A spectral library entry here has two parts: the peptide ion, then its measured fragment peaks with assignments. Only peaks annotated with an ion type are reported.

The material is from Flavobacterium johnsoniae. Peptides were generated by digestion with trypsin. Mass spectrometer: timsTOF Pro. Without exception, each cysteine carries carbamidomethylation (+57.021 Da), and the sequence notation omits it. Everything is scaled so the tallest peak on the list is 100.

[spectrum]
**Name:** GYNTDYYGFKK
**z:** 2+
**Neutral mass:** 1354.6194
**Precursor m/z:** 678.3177
Mass	Int.	label
479.297	3.9	y4
559.769	1.8	y9-NH3++
642.354	18.1	y5
649.798	3.6	y10++
669.813	4.6	prec-NH3++
805.425	8.6	y6
920.457	17.9	y7
1021.500	25.0	y8
1117.529	15.5	y9-H2O
1118.496	7.5	y9-NH3
1135.521	46.1	y9
1281.587	7.7	y10-NH3
1355.627	100.0	prec
Confidence: firm

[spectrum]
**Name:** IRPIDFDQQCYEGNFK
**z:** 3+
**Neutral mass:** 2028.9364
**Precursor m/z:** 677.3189
Mass	Int.	label
253.168	12.8	b2-NH3
263.102	10.0	DF internal
270.192	11.8	b2
294.182	17.0	y2
420.724	8.2	b7-NH3++
429.230	38.0	b7++
459.189	10.6	y7++
465.243	28.7	y4
523.227	25.8	y8++
557.290	14.9	b9++
577.253	24.2	y5-NH3
594.286	36.3	y5
595.355	51.8	b5
742.429	67.5	b6
757.346	100.0	y6
857.449	53.5	b7
917.384	84.3	y7
985.514	75.1	b8
1045.439	23.4	y8
1273.605	47.9	b10
Confidence: firm

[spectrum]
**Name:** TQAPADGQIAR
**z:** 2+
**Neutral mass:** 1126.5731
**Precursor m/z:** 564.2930
Mass	Int.	label
213.089	1.3	b2-NH3
230.113	5.7	b2
283.136	1.4	b3-H2O
301.151	6.7	b3
544.317	14.1	y5
642.322	2.3	y6-NH3
659.346	9.4	y6
730.388	12.2	y7
810.412	1.9	y8-NH3
827.440	100.0	y8
898.473	56.8	y9
Confidence: firm